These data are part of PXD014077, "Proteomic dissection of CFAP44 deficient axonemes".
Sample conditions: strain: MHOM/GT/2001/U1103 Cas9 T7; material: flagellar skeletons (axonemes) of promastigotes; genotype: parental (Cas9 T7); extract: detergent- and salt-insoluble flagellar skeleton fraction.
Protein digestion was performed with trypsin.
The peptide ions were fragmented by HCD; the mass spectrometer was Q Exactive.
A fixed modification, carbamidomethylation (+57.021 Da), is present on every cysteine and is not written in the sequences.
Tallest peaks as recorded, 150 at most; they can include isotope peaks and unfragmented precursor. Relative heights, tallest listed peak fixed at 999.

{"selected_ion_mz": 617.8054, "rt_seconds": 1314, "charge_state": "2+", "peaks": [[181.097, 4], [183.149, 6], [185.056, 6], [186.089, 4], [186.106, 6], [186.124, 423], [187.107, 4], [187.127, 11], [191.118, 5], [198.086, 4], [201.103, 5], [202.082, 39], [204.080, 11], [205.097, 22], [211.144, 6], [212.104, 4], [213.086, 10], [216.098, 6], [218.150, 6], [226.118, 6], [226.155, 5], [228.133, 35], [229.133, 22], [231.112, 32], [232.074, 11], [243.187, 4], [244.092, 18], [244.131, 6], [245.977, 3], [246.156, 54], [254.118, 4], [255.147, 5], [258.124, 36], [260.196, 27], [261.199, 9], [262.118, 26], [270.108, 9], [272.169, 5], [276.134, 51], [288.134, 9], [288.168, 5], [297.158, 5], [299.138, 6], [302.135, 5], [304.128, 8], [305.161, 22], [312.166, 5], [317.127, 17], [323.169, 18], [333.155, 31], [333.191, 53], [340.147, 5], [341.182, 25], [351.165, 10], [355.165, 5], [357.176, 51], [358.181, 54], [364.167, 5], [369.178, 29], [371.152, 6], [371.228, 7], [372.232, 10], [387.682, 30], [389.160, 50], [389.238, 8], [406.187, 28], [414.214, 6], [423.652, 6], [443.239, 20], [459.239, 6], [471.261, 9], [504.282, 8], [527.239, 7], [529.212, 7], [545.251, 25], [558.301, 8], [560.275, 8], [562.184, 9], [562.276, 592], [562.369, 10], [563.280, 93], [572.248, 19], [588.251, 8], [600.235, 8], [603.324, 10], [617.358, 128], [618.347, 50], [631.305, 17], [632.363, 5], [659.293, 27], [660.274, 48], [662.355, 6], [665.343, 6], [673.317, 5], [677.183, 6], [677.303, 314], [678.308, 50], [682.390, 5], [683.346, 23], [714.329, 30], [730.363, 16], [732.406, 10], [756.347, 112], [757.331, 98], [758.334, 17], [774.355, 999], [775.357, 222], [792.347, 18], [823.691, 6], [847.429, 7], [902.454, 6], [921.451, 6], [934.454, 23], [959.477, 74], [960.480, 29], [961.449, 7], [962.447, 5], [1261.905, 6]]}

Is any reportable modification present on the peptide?
Modified: yes (deamidation on N7).

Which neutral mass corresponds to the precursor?
1233.596 Da, calculated as (m/z − 1.00728) × 2.

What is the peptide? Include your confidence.
* GAFGKPN(deam)GVCAR, probability 99%

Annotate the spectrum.
186.12 = GK internal | 187.13 = GK internal M+1 | 204.08 = CA-CO internal | 205.10 = FG internal | 213.09 = PN(deam) internal | 226.16 = KP internal | 232.07 = CA internal | 246.16 = y2 | 258.12 = b3-H2O | 270.11 = PN(deam)G internal | 276.13 = b3 | 305.16 = a4 | 317.13 = GVC internal | 333.16 = b4 | 333.19 = FGK internal | 341.18 = KPN(deam) internal | 369.18 = PN(deam)GV internal | 387.68 = y7++ | 389.16 = y3-NH3 | 406.19 = y3 | 443.24 = b5-H2O | 545.25 = y5-NH3 | 558.30 = b6 | 562.28 = y5 | 563.28 = y5 M+1 | 660.27 = y6-NH3 | 677.30 = y6 | 678.31 = y6 M+1 | 757.33 = y7-NH3 | 758.33 = y7-NH3 M+1 | 774.36 = y7 | 775.36 = y7 M+1 | 902.45 = y8 | 959.48 = y9 | 960.48 = y9 M+1

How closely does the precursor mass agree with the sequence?
theoretical_mz=617.8035; error=+3.1 ppm.